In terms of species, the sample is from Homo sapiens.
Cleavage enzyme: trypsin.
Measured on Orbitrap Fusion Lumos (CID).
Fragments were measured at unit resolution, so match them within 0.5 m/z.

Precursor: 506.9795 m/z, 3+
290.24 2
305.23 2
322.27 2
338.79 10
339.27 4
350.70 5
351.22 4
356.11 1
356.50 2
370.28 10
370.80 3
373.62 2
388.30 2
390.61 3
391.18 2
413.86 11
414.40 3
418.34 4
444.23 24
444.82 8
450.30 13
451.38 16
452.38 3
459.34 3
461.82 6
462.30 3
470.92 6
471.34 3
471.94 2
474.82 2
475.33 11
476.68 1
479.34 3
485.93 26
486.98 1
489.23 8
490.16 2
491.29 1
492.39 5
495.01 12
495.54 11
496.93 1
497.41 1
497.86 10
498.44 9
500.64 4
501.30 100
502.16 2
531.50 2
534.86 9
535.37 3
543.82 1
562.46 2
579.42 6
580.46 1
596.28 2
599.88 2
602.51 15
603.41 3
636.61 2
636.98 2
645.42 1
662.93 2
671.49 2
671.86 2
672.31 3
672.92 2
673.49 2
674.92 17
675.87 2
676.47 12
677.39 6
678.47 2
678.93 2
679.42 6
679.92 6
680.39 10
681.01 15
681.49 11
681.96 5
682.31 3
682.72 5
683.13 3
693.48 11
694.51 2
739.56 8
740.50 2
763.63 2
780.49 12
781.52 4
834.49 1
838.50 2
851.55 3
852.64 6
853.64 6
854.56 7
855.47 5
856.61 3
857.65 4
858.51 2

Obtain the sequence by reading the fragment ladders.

Converting the precursor at m/z 506.9795 (3+) to neutral mass gives 1517.917 Da.

We read the y series from the C-terminus, starting from water plus a proton (19.018):
y1 451.38: +432.36 = K(+304.21)
y2 579.42: +128.04 = Q
y3 693.48: +114.06 = N
y4 780.49: +87.01 = S
The gap from the last y ion to the whole peptide (MH+) is 738.43, which corresponds to an unassigned stretch

Start at 1.007 (a proton) and follow the b series from the N-terminus:
b1 418.34: +417.33 = L/I with the terminal +304.21
b2 531.50: +113.16 = L/I
b3 602.51: +71.01 = A
b4 739.56: +137.05 = H

[TMTpro]-IIAHSNQK[TMTpro], calculated mass 1517.918 Da, is the peptide that was matched. Caveat: nothing in these steps tells L from I.

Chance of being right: 99%
Matched peaks: p-H2O³⁺ at 501.30 | y6-H2O²⁺ at 485.93 | y1 at 451.38 | b3 at 602.51 | y5-H2O²⁺ at 450.30 | y4 at 780.49 | y6²⁺ at 495.01 | y3-NH3 at 676.47 | b5²⁺ at 413.86 | y3 at 693.48 | b4²⁺ at 370.28 | b7²⁺ at 534.86 | b4 at 739.56 | y3-NH3+i at 677.39 | y2 at 579.42 | y4+i at 781.52 | b1 at 418.34 | y5²⁺ at 459.34 | b3+i at 603.41 | y1+i at 452.38 | b4+i at 740.50 | b2 at 531.50 | y3+i at 694.51 | y2+i at 580.46